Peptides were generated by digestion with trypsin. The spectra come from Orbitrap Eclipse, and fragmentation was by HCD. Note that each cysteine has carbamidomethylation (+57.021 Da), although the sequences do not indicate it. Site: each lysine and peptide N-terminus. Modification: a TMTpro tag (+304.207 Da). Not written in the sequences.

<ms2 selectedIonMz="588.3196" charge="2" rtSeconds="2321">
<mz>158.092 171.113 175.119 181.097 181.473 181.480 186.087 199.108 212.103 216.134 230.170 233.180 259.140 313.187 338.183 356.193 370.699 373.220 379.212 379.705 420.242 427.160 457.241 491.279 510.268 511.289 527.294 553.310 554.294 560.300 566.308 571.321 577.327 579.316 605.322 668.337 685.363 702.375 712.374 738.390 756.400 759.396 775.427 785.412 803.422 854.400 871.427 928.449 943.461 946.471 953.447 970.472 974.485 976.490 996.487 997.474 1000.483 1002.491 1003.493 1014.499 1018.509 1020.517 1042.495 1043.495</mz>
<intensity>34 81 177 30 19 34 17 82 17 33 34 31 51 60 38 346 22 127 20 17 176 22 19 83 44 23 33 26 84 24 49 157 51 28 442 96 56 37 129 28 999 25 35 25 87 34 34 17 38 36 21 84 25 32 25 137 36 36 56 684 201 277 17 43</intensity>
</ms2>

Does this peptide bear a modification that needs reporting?
Modifications to report: none.

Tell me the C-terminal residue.
R (arginine).

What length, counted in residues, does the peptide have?
It has 8 residues.

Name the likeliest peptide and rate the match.
DANPTPTR (confidence 99%)

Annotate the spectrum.
y1 (175.119), y3 (373.220), y5 (571.321), y6 (685.363), y7 (756.400), b1 (420.242), b2 (491.279), b3 (605.322), b4 (702.375), b5 (803.422), y1-NH3 (158.092), y2-NH3 (259.140), y3-NH3 (356.193), y4-NH3 (457.241), y5-H2O (553.310), y5-NH3 (554.294), y6-NH3 (668.337), y7-H2O (738.390), b5-H2O (785.412), a3 (577.327), a5 (775.427), parent-H2O^2 (579.316), int(PT-CO) (171.113), int(PT-H2O) (181.097), int(AN) (186.087), int(PT) (199.108), int(NP) (212.103)

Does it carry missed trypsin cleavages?
No site was missed.

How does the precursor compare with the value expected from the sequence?
With a calculated m/z of 588.3206, the error comes to -1.7 ppm.

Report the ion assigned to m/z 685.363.
m/z 685.363 is due to y6, that is, the last 6 residues (NPTPTR), charge 1+.

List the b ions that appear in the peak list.
b1, b2, b3, b4 and b5.